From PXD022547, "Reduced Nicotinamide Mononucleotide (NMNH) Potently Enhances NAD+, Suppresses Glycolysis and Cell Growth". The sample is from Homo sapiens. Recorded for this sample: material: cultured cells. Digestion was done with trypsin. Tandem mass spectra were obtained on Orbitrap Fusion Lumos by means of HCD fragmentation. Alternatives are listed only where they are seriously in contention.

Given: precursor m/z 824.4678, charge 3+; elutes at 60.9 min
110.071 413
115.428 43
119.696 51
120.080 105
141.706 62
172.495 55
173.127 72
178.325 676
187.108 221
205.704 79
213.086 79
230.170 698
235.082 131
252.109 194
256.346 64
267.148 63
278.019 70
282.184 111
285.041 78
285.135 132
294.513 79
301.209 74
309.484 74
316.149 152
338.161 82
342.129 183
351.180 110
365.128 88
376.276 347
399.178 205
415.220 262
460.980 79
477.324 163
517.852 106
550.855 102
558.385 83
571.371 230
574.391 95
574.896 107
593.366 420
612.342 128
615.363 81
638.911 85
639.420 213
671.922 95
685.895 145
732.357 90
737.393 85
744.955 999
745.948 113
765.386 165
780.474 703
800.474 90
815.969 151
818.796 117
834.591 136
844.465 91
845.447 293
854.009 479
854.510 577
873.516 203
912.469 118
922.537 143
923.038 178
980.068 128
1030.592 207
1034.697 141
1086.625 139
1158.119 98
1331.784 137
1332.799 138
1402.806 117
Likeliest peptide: VSLDVNHFAPDELTVK(+229.16)TK(+229.16) (prob. 99%)
Formula: C106[13C]8H185N25[15N]2O33
Monoisotopic mass: 2470.3837 Da
Explained intensity: 55%
Backbone bonds with an ion: 12 of 17
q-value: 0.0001
Source protein: Heat shock protein beta-1 (HSPB1, P04792)
Protein positions: 97-114
Measured neutral mass: 2470.382 Da
Interpreted peaks: 376.276 (y1), 477.324 (y2), 834.591 (y3), 1034.697 (y5), 517.852 (y5++), 574.391 (y6++), 638.911 (y7++), 744.955 (y9++), 780.474 (y10++), 854.009 (y11++), 922.537 (y12++), 187.108 (b2), 415.220 (b4), 765.386 (b7), 282.184 (b3-H2O), 737.393 (a7), 818.796 (p-NH3+++), 316.149 (int(SLD)), 342.129 (int(PDE)), 351.180 (int(VNH)), 399.178 (int(NHF)), 558.385 (int(TVK(+229.16))), 110.071 (immonium H), 120.080 (immonium F), 230.170 (whole tag), 574.896 (y6++ isotope), 854.510 (y11++ isotope), 923.038 (y12++ isotope)